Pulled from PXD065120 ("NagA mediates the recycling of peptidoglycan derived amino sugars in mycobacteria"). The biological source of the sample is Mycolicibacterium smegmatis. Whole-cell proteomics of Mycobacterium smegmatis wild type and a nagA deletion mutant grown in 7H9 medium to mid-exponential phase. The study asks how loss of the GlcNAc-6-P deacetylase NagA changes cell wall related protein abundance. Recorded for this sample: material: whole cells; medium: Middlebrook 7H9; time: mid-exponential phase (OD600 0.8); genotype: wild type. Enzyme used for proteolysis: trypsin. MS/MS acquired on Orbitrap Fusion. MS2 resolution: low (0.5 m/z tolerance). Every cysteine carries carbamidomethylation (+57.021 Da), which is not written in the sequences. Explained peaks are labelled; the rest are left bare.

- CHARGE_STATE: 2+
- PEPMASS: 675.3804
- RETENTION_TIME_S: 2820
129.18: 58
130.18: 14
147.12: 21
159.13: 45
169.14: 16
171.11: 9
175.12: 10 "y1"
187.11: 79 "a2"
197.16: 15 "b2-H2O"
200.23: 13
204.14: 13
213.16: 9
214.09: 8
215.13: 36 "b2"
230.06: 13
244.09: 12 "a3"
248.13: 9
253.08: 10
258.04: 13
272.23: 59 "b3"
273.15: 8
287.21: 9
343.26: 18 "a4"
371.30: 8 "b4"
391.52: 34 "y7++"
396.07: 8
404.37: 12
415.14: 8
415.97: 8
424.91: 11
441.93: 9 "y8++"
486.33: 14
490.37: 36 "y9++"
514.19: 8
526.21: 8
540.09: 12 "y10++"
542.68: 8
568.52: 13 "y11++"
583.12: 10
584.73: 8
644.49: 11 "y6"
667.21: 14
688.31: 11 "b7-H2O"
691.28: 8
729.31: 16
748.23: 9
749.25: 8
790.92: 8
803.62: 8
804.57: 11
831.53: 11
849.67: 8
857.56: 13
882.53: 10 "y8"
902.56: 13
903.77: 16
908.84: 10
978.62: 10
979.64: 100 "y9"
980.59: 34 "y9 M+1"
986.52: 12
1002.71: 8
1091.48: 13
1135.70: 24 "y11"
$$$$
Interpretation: TLGVPTHELLGGR [almost certain]
Share of listed intensity explained: 48%
Cleavages seen: 7 of 12
Observed mass: 1348.746 Da
Order taken from the database: T1-L2, E8-G12